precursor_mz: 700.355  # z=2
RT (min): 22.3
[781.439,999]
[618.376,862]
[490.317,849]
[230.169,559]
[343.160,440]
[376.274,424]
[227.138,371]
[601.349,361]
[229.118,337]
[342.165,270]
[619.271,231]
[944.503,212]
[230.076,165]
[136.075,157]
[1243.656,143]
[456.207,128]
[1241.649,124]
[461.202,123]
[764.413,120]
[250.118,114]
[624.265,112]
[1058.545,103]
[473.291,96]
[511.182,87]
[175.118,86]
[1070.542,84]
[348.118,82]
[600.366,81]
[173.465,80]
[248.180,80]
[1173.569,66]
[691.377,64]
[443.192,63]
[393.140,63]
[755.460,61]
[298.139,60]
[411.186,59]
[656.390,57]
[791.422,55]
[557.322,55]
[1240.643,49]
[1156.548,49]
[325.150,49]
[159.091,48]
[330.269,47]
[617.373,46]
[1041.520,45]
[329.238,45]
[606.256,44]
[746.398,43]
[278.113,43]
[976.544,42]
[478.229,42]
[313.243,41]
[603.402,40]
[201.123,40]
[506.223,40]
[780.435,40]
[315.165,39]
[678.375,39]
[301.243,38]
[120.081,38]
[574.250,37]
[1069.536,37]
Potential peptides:
1. [+42.0106]-ALDNYYQNK[+229.1629] (confidence 99%)
Molecular formula: C60[13C]4H95N14[15N]O20; Monoisotopic mass: 1398.6982 Da; Cleavages seen: 7 of 8; Protein: 26S proteasome regulatory subunit 8 homolog (CTHT_0007690, G0RYS1); Protein positions: 2-10; Protein's organism: Chaetomium thermophilum; Observed mass: 1398.695 Da; Stretches of unproven order: A1-L2
Assignments: 781.439 y4, 618.376 y3, 490.317 y2, 230.169 whole tag, 343.160 LDN internal, 376.274 y1, 227.138 b2, 601.349 y3-17, 229.118 LD internal, 342.165 b3, 619.271 b5, 944.503 y5, 230.076 DN internal, 136.075 Y immonium, 456.207 b4, 764.413 y4-17, 250.118 NY-28 internal, 1058.545 y6, 473.291 y2-17, 600.366 y3-18, 1173.569 y7, 393.140 DNY internal, 1156.548 y7-17, 1041.520 y6-17, 278.113 NY internal, 201.123 LD-28 internal, 506.223 LDNY internal

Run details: Sample species: Thermochaetoides thermophila. For digestion, trypsin was used. Instrument: Q Exactive Plus (fragmentation by HCD).